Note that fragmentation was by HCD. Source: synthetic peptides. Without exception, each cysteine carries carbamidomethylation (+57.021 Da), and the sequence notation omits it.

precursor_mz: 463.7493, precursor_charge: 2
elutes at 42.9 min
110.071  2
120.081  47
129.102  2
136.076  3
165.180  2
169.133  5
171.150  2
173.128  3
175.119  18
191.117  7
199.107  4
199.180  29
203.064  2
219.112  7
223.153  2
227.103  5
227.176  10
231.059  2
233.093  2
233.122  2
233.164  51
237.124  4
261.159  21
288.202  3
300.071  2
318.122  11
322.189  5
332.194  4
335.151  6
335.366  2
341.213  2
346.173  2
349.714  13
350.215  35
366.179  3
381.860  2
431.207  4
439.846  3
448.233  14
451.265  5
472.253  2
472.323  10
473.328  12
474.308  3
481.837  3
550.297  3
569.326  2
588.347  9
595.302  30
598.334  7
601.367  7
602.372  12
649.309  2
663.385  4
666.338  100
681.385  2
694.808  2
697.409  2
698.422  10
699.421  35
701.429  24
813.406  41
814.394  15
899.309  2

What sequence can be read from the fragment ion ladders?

A precursor at m/z 463.7493 with charge 2+ means a neutral mass of 925.484 Da.

y series, C-terminal end first, starting from the mass of water plus a proton (19.018):
y1 175.119: +156.101 = R
y2 335.151: +160.032 = C(+57.02)
y3 448.233: +113.082 = L/I
y4 595.302: +147.069 = F
y5 666.338: +71.036 = A
y6 813.406: +147.068 = F
Spacing between the final y ion and MH+: 113.09 = L/I

Series: b; read from: N-terminus; start: a proton (1.007):
b2 261.159: +260.152 = a gap that could be F + L/I
b3 332.194: +71.035 = A

The peptide assignment is IFAFICR, for which the calculated mass is 925.484 Da. These steps cannot tell L from I.

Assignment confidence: 99%
Identified fragments: F immonium 120.08; y1 175.12; int FA-CO 191.12; int FA 219.11; a2 233.16; b2 261.16; y2-NH3 318.12; b3 332.19; y2 335.15; int FAF 366.18; y3-NH3 431.21; y3 448.23; y4 595.30; y5-NH3 649.31; y5 666.34; y6 813.41